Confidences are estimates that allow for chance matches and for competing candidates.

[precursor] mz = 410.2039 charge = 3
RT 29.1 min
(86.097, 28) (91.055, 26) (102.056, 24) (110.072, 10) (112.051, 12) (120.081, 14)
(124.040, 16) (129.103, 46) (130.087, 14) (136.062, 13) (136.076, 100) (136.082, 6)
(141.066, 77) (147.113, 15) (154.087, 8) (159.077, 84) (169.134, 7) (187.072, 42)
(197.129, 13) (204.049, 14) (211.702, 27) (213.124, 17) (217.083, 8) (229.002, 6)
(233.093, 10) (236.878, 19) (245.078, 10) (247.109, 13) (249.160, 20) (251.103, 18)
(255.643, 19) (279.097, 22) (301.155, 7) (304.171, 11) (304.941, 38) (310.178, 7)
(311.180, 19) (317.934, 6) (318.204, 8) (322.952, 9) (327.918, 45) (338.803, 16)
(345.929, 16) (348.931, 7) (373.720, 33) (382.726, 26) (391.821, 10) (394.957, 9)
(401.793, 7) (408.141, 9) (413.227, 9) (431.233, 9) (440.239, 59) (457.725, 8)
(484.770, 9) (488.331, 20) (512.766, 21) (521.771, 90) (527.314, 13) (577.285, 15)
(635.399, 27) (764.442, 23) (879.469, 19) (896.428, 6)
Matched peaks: 136.076 is Imm-Y, 521.771 is y8^2, 159.077 is a2, 440.239 is y7^2, 129.103 is y1-18, 187.072 is b2, 373.720 is y6-18^2, 635.399 is y5, 382.726 is y6^2, 102.056 is Imm-E, 764.442 is y6, 279.097 is internal YD, 512.766 is y8-18^2, 488.331 is y4, 879.469 is y7, 251.103 is internal YD-28, 147.113 is y1, 577.285 is y9-18^2, 120.081 is Imm-F, 130.087 is y1-17, 245.078 is internal DE, 408.141 is internal EYD, 431.233 is y7-18^2, 217.083 is internal DE-28, 318.204 is y5^2
Peptide call: GEYDEFGRKK
Estimated confidence: high
Mods: none | Formula: C54H81N15O18 | Theoretical neutral mass: 1227.5884 Da | Explained intensity: 55% | Protein match: Zinc finger Ran-binding domain-containing protein 2 (ZRANB2, O95218) | Protein's organism: Homo sapiens | Residues whose order the peaks leave open: G1-E2, G7-K9

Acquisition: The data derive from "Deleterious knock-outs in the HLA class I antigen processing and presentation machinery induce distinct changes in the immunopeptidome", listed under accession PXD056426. Sample organism: Homo sapiens. The peptides were not produced by a protease digestion step. The peptide ions were fragmented by HCD; the mass spectrometer was Q Exactive HF.